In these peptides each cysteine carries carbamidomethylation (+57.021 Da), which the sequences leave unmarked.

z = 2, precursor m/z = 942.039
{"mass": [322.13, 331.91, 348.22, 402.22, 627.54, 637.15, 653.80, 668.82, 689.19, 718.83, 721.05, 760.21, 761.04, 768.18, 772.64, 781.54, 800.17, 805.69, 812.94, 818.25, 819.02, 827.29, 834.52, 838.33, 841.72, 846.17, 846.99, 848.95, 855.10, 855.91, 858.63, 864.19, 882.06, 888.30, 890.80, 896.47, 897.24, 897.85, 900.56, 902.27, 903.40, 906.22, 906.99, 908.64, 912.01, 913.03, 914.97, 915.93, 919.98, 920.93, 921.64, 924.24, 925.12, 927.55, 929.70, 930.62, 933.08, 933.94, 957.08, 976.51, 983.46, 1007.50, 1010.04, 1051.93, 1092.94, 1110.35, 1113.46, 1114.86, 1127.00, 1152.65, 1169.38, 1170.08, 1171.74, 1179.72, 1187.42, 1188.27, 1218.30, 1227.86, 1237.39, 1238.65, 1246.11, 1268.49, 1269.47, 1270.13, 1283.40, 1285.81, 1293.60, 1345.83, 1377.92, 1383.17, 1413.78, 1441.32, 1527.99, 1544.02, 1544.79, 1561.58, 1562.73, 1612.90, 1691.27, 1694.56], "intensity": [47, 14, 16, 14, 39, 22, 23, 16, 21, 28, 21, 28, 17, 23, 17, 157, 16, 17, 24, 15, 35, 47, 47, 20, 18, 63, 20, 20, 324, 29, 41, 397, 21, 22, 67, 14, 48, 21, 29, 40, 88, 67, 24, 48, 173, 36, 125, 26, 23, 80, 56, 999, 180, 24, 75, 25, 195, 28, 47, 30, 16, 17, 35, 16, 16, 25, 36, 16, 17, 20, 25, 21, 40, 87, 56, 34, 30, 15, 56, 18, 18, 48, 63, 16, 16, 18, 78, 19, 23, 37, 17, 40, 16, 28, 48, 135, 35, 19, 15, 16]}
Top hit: RPIKGAAGRPLELSDFR
Conf.: 0.90
Alternatives: n/a
Mods: none
Formula: C83H139N27O23
Theoretical neutral mass: 1882.0537 Da
Bond coverage: 4 of 16
Source protein: Lamina-associated polypeptide 2, isoforms beta/gamma (TMPO, P42167)
Organism: Homo sapiens
Precursor neutral mass: 1882.063 Da
Stretches of unproven order: P2-R9, P10-E12, L13-D15, F16-R17
Annotation:
  322.13 y2 +FR
  637.15 y5 +LSD
  976.51 y8 +PLE
  864.19 y16++
  1561.58 b15
  781.54 b15++
  1171.74 y10-H2O
  1544.02 b15-H2O
  1544.79 b15-NH3
  855.10 b16++ or y16-H2O++
  933.08 parent-H2O++
  1562.73 b15 13C

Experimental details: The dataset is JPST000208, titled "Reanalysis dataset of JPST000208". The sample originates from Homo sapiens. Recorded for this sample: material: cultured cells; health: colorectal cancer; mixed cell lines: SW480 (non-metastatic) and SW620 (metastatic). Proteins were cut into peptides with trypsin. Acquisition instrument: LTQ Orbitrap Velos. Fragments were measured at unit resolution, so match them within 0.5 m/z.